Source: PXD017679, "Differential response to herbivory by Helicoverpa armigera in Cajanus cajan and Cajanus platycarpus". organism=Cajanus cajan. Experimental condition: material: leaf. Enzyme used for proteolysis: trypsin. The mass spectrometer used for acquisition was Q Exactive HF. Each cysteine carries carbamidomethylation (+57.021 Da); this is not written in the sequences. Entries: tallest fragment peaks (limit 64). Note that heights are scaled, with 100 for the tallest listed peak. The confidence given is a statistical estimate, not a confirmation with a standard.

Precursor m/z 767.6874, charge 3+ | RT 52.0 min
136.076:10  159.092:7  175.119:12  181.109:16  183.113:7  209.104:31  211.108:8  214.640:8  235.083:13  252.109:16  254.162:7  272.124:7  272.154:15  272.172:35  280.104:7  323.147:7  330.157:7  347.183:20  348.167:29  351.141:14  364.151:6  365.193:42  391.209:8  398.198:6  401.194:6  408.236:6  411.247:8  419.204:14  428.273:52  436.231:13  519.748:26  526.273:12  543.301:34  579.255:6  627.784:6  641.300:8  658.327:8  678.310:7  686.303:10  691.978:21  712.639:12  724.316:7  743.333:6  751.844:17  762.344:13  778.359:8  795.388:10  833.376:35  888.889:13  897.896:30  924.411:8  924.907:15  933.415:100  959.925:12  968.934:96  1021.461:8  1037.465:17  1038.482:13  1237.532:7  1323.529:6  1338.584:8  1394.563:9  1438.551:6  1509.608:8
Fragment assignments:
- y15++, 933.415
- y16++, 968.934
- y3, 428.273
- b3, 365.193
- y13++, 833.376
- y2, 272.172
- y4, 543.301
- HA internal, 209.104
- y14++, 897.896
- b3-NH3, 348.167
- y8++, 519.748
- y17+++, 691.978
- b3-H2O, 347.183
- y17++, 1037.465
- y12++, 751.844
- NH internal, 252.109
- HA-CO internal, 181.109
- y15-NH3++, 924.907
- y4++, 272.154
- b4-NH3, 419.204
- y14-H2O++, 888.889
- b4, 436.231
- y8, 1038.482
- y1, 175.119
- y4-NH3, 526.273
- y16-H2O++, 959.925
- Imm-Y, 136.076
- y6, 795.388
- y15-H2O++, 924.411
- y11-NH3, 1338.584
- y8-NH3, 1021.461
- y5, 658.327
- b2-NH3, 211.108
- y3-NH3, 411.247
- y3++, 214.640
- y6-NH3, 778.359
- y5-NH3, 641.300
- y10-NH3, 1237.532
- NHA internal, 323.147
- y2-H2O, 254.162
- y11++, 678.310
- Imm-W, 159.092
- AAE internal, 272.124
- y10++, 627.784
- y12-NH3++, 743.333
- a4, 408.236
- y6++, 398.198
- AEY internal, 364.151
Possible sequences: {"LNHAAEYFTSEGWHDDRPR": "near certain"}
PTMs: none; Precursor mass error: +1.9 ppm; Cleavages seen: 15 of 18; Source protein: 1,4-alpha-glucan branching enzyme (KK1_010329, A0A151TVM4); Protein positions: 436-454; Measured neutral mass: 2300.040 Da